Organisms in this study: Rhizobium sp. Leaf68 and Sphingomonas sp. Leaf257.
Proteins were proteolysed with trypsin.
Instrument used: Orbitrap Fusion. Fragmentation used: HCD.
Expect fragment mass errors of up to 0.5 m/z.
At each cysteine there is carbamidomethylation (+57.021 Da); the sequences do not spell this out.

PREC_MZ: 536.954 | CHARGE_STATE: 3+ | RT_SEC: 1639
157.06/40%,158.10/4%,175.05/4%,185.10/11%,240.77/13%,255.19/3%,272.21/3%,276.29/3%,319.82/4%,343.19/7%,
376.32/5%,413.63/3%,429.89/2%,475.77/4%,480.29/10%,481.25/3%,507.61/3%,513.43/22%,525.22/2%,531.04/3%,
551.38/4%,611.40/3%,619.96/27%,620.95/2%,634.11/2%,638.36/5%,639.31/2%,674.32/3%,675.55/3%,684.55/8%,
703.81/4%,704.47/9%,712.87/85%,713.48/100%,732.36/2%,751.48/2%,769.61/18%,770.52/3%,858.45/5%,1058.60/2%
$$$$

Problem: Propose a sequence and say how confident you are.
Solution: ALGETRTELSAHAPR 0.99

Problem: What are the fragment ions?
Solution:
157.06 → a2 or y1-H2O
175.05 → y1
185.10 → b2
240.77 → y4++
255.19 → y2-NH3
272.21 → y2
276.29 → y5++
319.82 → y6++
343.19 → y3
376.32 → y7++
429.89 → b8++
480.29 → y4
481.25 → y4 M+1
513.43 → y14+++
551.38 → y5
619.96 → y11++
634.11 → b12++
638.36 → y6
639.31 → y6 M+1
684.55 → y12++
712.87 → y13++
751.48 → y7
769.61 → y14++
858.45 → b8
1058.60 → b10

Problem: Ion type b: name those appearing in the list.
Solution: b2, b8, b10 and b12.

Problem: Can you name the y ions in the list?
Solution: y1, y2, y3, y4, y5, y6, y7, y11, y12, y13 and y14.

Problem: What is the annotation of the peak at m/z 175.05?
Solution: Assignment for m/z 175.05: y1, i.e. the last residue (R), charge 1+.

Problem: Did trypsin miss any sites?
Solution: The missed-cleavage count is 1, with no cut after R6.